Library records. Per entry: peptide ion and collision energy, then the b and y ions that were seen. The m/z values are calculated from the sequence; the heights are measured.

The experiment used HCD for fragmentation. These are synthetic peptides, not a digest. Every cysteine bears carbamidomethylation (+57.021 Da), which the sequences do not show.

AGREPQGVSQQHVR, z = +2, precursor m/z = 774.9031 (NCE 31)
175.119	82	y(1)
274.187	15	y(2)
285.167	45	b(3)
411.246	15	y(3)
414.210	68	b(4)
539.305	8	y(4)
568.302	42	y(10)^2
638.313	22	b(12)^2
639.321	13	b(6)
667.363	9	y(5)
687.847	20	b(13)^2
696.342	8	b(7)
710.874	20	y(12)^2
754.395	47	y(6)
795.411	15	b(8)
910.485	29	y(8)
1135.597	100	y(10)
1138.560	24	b(11)
1264.639	33	y(11)
1275.619	14	b(12)
1374.687	44	b(13)

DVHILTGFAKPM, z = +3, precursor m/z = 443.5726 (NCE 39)
150.058	2	y(1)
215.103	1	b(2)
223.625	1	y(4)^2
247.111	100	y(2)
297.159	3	y(5)^2
340.192	1	b(6)^2
352.162	96	b(3)
375.206	8	y(3)
446.243	10	y(4)
465.246	26	b(4)
578.330	4	b(5)
590.330	1	b(11)^2
593.312	1	y(5)
650.333	2	y(6)
679.377	1	b(6)
736.399	1	b(7)
751.381	1	y(7)

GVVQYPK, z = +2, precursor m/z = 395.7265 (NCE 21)
147.113	4	y(1)
157.097	29	b(2)
244.166	11	y(2)
256.166	5	b(3)
317.682	32	y(5)^2
367.216	3	y(6)^2
384.224	1	b(4)
407.229	14	y(3)
535.287	24	y(4)
547.287	1	b(5)
634.356	100	y(5)

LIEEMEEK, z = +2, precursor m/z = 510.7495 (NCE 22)
147.113	16	y(1)
227.175	45	b(2)
276.155	6	y(2)
356.218	4	b(3)
454.207	4	y(7)^2
536.238	4	y(4)
665.281	9	y(5)
794.324	100	y(6)
907.408	18	y(7)

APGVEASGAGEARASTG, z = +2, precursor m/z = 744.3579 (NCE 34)
169.097	25	b(2)
226.119	54	b(3)
325.187	26	b(4)
454.230	25	b(5)
525.267	6	b(6)
562.294	27	y(6)
577.283	3	b(13)^2
669.320	6	b(8)
691.337	6	y(7)
708.839	41	y(16)^2
748.358	26	y(8)
819.396	24	y(9)
876.417	54	y(10)
963.449	87	y(11)
1034.486	93	y(12)
1163.529	100	y(13)
1262.597	10	y(14)
1319.619	47	y(15)

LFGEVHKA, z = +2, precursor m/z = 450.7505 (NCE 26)
218.150	7	y(2)
227.642	1	y(4)^2
261.160	20	b(2)
292.164	1	y(5)^2
318.181	2	b(3)
320.674	3	y(6)^2
355.209	11	y(3)
394.208	24	y(7)^2
406.227	1	b(7)^2
447.224	1	b(4)
454.277	8	y(4)
546.292	1	b(5)
583.320	3	y(5)
640.341	100	y(6)
683.351	2	b(6)
787.410	39	y(7)
811.446	1	b(7)

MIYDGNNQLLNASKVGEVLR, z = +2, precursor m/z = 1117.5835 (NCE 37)
175.119	58	y(1)
245.132	39	b(2)
288.203	17	y(2)
387.271	26	y(3)
523.222	12	b(4)
573.336	78	y(5)
672.404	63	y(6)
800.499	24	y(7)
887.531	62	y(8)
958.568	52	y(9)
1072.611	100	y(10)
1185.695	93	y(11)
1298.779	47	y(12)
1426.838	17	y(13)
1711.945	18	y(16)

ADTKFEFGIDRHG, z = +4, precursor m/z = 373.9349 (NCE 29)
185.103	14	y(3)^2
187.071	22	b(2)
213.098	16	y(2)
242.617	7	y(4)^2
299.159	16	y(5)^2
327.670	40	y(6)^2
369.199	31	y(3)
401.204	44	y(7)^2
436.223	19	y(11)^3
465.725	13	y(8)^2
474.565	13	y(12)^3
484.226	100	y(4)
539.259	55	y(9)^2
597.310	38	y(5)
603.307	26	y(10)^2
654.332	93	y(6)
692.325	8	b(6)
801.400	56	y(7)
930.443	17	y(8)
1077.511	8	y(9)

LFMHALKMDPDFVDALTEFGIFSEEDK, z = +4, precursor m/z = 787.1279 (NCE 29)
147.113	10	y(1)
261.160	17	b(2)
262.140	12	y(2)
377.666	5	y(6)^2
391.182	12	y(3)
434.208	5	y(7)^2
520.225	13	y(4)
529.259	7	b(4)
536.253	9	y(9)^2
544.275	12	b(9)^2
554.267	5	b(14)^3
600.296	9	b(5)
607.257	42	y(5)
649.323	11	b(17)^3
650.315	8	b(11)^2
713.380	17	b(6)
723.849	14	b(12)^2
754.325	100	y(6)
773.383	18	b(13)^2
830.897	37	b(14)^2
866.415	56	b(15)^2
867.409	60	y(7)
922.957	23	b(16)^2
924.431	92	y(8)
973.481	13	b(17)^2
1029.981	12	y(18)^2
1038.002	10	b(18)^2
1071.499	34	y(9)
1087.543	9	b(9)
1140.047	7	b(20)^2
1200.542	12	y(10)